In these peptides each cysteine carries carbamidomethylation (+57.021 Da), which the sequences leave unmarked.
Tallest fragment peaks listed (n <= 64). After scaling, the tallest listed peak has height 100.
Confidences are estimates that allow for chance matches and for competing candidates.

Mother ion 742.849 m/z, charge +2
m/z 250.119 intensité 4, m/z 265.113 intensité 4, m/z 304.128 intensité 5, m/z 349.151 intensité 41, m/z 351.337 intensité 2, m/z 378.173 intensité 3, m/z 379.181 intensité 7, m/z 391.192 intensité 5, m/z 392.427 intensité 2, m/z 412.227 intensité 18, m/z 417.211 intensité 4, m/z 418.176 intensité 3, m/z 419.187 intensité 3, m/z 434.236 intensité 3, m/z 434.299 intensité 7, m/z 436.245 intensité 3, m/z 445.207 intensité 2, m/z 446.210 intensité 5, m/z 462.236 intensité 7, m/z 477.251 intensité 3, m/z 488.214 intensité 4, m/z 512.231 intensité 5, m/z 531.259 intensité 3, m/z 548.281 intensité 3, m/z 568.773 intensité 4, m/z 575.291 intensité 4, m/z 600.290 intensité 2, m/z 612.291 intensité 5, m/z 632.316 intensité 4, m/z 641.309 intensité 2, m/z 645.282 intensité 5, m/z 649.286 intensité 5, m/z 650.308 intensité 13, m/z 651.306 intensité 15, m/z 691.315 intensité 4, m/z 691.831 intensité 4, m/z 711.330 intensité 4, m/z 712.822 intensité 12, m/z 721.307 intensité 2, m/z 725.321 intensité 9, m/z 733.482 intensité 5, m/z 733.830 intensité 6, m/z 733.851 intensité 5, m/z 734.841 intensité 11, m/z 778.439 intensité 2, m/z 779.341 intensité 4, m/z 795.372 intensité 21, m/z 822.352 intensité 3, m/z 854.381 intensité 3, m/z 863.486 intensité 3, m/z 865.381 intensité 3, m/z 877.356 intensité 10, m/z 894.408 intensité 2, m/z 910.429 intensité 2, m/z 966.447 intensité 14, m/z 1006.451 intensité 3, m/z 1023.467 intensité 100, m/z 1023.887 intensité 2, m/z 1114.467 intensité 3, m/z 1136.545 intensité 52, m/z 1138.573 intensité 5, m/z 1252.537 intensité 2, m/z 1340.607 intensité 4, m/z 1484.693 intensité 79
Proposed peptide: ANYLGGNYGYGHAK (confidence 99%)
Explained intensity: 64%
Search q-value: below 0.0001
Peak assignments: b3 349.151; y4 412.227; a4 434.236; b4-NH3 445.207; b4 462.236; y10 2+ 512.231; y11 2+ 568.773; y5 575.291; y6 632.316; y12 2+ 650.308; parent-H2O 2+ 733.851; y7 795.372; y9 966.447; y10-NH3 1006.451; y10 1023.467; y11 1136.545; parent 1484.693

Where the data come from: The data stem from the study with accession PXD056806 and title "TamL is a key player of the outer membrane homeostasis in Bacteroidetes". The sample was obtained from Flavobacterium johnsoniae. The sample: medium: CYE medium. Proteins were digested with trypsin. MS used: timsTOF Pro.